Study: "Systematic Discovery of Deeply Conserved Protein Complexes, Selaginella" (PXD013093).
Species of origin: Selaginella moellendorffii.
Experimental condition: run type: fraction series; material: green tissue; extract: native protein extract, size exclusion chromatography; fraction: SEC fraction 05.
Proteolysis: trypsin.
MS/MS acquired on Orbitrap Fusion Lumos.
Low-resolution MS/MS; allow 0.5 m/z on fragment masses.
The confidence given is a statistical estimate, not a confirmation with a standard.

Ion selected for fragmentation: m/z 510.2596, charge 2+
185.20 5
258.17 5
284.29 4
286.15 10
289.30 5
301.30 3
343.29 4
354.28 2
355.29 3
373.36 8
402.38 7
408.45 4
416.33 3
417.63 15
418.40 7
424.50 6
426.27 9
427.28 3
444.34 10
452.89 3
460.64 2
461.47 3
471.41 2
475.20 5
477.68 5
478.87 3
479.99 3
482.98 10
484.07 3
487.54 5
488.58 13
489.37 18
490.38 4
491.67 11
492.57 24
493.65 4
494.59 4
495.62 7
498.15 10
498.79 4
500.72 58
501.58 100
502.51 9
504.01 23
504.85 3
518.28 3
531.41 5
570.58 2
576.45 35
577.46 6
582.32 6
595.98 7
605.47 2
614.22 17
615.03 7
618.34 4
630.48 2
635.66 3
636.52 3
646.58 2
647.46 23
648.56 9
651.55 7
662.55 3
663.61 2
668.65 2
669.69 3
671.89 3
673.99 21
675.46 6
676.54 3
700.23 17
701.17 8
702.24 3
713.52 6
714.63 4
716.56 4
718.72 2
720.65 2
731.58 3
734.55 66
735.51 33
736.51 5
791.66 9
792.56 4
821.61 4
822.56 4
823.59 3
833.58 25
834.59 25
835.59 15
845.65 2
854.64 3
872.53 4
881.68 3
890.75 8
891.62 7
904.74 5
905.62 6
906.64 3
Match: DGLSASSINR
Conf.: 99%
PTMs: none
Elemental formula: C40H70N14O17
Theoretical neutral mass: 1018.5043 Da
Backbone bonds with an ion: 6 of 9
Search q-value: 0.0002
Measured neutral mass: 1018.505 Da
Annotation: 501.58 precursor-H2O^2 | 734.55 y7 | 576.45 y5 | 735.51 y7 13C | 647.46 y6 | 489.37 y4 | 286.15 b3 | 444.34 b5 | 426.27 b5-H2O | 648.56 y6 13C | 373.36 b4 | 402.38 y3 | 577.46 y5 13C | 713.52 b8-H2O | 531.41 b6 | 289.30 y2 | 618.34 b7 | 490.38 y4 13C | 714.63 b8-H2O 13C | 355.29 b4-H2O | 427.28 b5-H2O 13C | 471.41 y4-H2O